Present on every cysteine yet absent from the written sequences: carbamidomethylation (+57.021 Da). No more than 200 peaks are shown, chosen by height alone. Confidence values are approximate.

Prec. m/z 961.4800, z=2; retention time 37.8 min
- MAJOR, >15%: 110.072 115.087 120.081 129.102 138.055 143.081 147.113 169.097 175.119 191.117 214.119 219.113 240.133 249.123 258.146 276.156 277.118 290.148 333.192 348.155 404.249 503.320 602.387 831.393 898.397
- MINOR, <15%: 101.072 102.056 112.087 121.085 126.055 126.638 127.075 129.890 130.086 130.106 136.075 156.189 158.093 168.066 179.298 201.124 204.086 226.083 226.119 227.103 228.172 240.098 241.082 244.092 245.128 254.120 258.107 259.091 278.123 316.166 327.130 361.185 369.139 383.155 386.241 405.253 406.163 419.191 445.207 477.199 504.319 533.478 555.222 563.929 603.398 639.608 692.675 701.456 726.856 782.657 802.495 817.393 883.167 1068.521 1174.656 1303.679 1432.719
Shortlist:
#1 AAAFEEQ(+0.98)ENETVVVKEK: 0.45
#2 AAAFEEQEN(+0.98)ETVVVKEK: 0.25
#3 AAAFEEQENETVVVKEK with an M+1 precursor: 0.15
Precursor neutral mass: 1920.945 Da
What each peak is (first sequence):
102.056  imm. E
115.087  a2
120.081  imm. F
121.085  imm. F M+1
129.102  y1-H2O
130.086  y1-NH3
130.106  y1-H2O M+1
143.081  b2
147.113  y1
191.117  int AF-CO
201.124  int TV
214.119  b3
219.113  int AF
226.083  int EN-H2O
228.172  int VK
241.082  int EE-H2O
244.092  int EN
249.123  int FE-CO
258.146  y2-H2O
259.091  int EE
276.156  y2
277.118  int FE
278.123  int FE M+1
290.148  int AAF
333.192  a4
348.155  int AFE
361.185  b4
386.241  y3-H2O
404.249  y3
405.253  y3 M+1
406.163  int FEE
419.191  int AAFE
477.199  int AFEE
503.320  y4
504.319  y4 M+1
602.387  y5
701.456  y6
802.495  y7
1303.679  y11
1432.719  y12

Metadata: Derived from Homo sapiens. Recorded for this sample: material: primary fibroblasts; treatment: interleukin 1-beta; extract: cytoplasmic fraction; method: Q Exactive, data-dependent, label-free. Enzyme: trypsin. Fragmentation: HCD.